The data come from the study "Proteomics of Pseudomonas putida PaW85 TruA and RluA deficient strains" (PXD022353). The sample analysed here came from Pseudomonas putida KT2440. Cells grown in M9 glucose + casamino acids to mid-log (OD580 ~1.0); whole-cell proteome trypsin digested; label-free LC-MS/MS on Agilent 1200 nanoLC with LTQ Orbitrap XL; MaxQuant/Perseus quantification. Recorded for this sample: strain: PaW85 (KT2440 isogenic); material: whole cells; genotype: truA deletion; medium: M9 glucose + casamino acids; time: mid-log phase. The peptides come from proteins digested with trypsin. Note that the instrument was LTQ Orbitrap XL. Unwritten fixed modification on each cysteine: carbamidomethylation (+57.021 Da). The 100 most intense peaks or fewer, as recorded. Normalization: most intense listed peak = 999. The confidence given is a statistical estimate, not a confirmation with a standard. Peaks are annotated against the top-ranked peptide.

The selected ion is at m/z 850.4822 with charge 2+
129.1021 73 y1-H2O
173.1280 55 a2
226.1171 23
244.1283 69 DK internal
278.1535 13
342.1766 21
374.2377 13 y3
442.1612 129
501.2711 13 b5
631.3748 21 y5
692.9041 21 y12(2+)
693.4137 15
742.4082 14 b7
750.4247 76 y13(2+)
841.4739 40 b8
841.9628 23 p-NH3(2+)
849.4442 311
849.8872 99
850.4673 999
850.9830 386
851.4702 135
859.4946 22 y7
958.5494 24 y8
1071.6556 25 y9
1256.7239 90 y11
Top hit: TVDKGQIVDLKEQVK - firm
PTMs: none
Formula: C74H130N20O25
Intensity explained: 21%
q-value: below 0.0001
Measured neutral mass: 1698.950 Da
Order not shown by the fragments: T1-V2, D9-L10, K11-E12, Q13-K15